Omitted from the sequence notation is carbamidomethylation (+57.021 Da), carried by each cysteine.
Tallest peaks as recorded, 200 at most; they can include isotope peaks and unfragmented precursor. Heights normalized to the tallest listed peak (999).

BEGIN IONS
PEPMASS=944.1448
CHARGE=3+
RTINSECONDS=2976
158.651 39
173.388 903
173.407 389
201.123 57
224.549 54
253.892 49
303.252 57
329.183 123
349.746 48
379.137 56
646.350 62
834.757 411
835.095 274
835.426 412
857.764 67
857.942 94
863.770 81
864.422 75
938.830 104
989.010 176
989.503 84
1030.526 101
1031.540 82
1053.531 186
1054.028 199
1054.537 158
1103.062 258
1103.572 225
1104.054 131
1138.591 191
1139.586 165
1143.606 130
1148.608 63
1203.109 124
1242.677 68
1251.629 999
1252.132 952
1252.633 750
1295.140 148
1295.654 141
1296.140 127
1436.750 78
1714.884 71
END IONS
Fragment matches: 646.350: y6; 1030.526: y10; 1143.606: y11; 1242.677: y12; 1436.750: y14; 1714.884: y16; 857.942: y16 2+; 989.010: y18 2+; 1053.531: y19 2+; 1103.062: y20 2+; 1138.591: y21 2+; 1203.109: y22 2+; 1251.629: y23 2+; 1295.140: y24 2+; 863.770: y24 3+; 329.183: b4; 201.123: int(LS); 1054.028: y19 2+ isotope; 1054.537: y19 2+ 2nd isotope; 1103.572: y20 2+ isotope; 1252.132: y23 2+ isotope; 1252.633: y23 2+ 2nd isotope
Proposed peptides:
  AGLSPEAVEYVFMGHVLQAGQGQ[Deamidated]ITAR - likely, 80%
  AGLSPEAVEYVFMGHVLQ[Deamidated]AGQGQITAR - long shot, 5%
  AGLSPEAVEYVFMGHVLQAGQ[Deamidated]GQITAR - long shot, 5%
Protein: Probable acetyl-CoA acetyltransferase (FEAC_16510, A0A0D8FTW0) | Protein positions: 41-67 | Precursor neutral mass: 2829.413 Da

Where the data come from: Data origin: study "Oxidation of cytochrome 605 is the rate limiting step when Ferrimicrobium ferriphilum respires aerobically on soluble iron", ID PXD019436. Taxonomy: Ferrimicrobium acidiphilum DSM 19497. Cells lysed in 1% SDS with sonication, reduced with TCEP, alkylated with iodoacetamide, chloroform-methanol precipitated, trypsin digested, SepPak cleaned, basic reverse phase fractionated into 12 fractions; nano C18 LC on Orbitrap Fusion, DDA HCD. Experimental condition: run type: fraction series; strain: DSM 19497; material: cells; fraction: basic reverse phase fraction 02. Peptides were produced with trypsin as the protease. Fragmentation: HCD; instrument: Orbitrap Fusion.